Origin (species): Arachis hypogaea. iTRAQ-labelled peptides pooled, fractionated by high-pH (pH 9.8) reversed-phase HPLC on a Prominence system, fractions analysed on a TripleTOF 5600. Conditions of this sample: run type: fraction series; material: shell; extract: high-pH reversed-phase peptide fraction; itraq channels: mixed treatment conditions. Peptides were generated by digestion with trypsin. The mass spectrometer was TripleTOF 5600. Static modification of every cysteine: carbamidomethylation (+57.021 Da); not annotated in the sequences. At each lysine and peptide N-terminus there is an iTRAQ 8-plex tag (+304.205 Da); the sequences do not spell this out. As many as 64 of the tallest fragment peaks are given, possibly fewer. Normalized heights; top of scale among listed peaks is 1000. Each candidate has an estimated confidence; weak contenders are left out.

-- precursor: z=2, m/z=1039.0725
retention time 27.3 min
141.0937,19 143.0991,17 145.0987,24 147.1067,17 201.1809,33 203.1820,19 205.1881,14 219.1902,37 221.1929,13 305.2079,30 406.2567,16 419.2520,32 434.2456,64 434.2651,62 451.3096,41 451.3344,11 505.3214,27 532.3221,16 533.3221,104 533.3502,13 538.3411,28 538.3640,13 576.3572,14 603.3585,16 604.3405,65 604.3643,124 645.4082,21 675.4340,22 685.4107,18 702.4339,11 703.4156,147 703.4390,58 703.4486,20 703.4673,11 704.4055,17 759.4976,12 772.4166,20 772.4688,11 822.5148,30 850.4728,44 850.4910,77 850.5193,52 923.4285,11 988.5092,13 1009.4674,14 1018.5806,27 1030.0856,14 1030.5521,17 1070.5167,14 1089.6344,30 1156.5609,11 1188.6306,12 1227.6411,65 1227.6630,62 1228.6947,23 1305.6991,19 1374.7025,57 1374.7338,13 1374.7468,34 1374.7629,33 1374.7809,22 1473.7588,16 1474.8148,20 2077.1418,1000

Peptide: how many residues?
Number of residues: 14.

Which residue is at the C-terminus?
Lysine, written K.

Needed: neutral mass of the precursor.
The neutral mass is 2076.130 Da, from (m/z − 1.00728) × 2.

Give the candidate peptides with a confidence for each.
1. EVAVFPAASESFSK, probability 99%

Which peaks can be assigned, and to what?
451.31 → y1
538.34 → y2
685.41 → y3
988.51 → y6
1227.66 → y9
1374.73 → y10
533.32 → b2
604.36 → b3
703.44 → b4
850.49 → b5
1018.58 → b7
1089.63 → b8
1305.70 → b10
406.26 → a1
505.32 → a2
576.36 → a3
675.43 → a4
1030.09 → precursor-H2O^2
1030.55 → precursor-NH3^2
2077.14 → precursor

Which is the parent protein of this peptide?
hydroxymethylglutaryl-CoA lyase (Ahy_A04g017695, A0A445DBS4), residues 262 to 275; number of other genes with the same peptide: 2.